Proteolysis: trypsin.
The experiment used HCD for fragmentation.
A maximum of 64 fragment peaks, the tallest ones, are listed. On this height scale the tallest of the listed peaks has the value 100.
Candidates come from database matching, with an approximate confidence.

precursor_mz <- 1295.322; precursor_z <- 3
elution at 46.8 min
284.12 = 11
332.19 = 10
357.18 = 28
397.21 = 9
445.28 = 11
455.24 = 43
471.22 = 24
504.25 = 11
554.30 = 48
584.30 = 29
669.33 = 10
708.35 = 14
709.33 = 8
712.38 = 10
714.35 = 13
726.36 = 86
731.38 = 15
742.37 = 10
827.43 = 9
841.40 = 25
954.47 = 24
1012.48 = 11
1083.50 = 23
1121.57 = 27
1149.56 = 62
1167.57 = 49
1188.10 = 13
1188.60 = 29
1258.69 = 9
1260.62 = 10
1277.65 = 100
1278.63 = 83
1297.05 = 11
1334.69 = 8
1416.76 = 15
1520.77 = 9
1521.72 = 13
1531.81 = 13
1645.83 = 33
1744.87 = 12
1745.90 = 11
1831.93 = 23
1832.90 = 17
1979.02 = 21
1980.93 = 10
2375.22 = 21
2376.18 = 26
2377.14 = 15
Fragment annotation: {"332.19": "y3 +ANK", "445.28": "y4 +I", "1258.69": "y11", "1416.76": "y13 +GT", "1531.81": "y14 +D", "1645.83": "y16 +GG", "1744.87": "y17 +V", "1831.93": "y18 +S", "1979.02": "y19 +F", "2375.22": "y23", "1188.10": "y23^2+", "1520.77": "y30^2+", "357.18": "b3 +NIE", "471.22": "b4 +N", "584.30": "b5 +I", "731.38": "b6 +F", "714.35": "b6-17", "827.43": "b7-17", "284.12": "internal APD", "397.21": "internal PDAI", "504.25": "internal ENIF", "1188.60": "y23^2+ M+1"}
Match: NIENIFISSSSVFAPDAIFSVGGDGTYLESAHIIANK, high, 90%
Theoretical neutral mass: 3882.9316 Da; Cleavages seen: 15 of 36; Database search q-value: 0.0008; Precursor neutral mass: 3882.944 Da; Residues whose order the peaks leave open: N1-E3, S8-A14, P15-I18, G25-T26, Y27-I33, A35-K37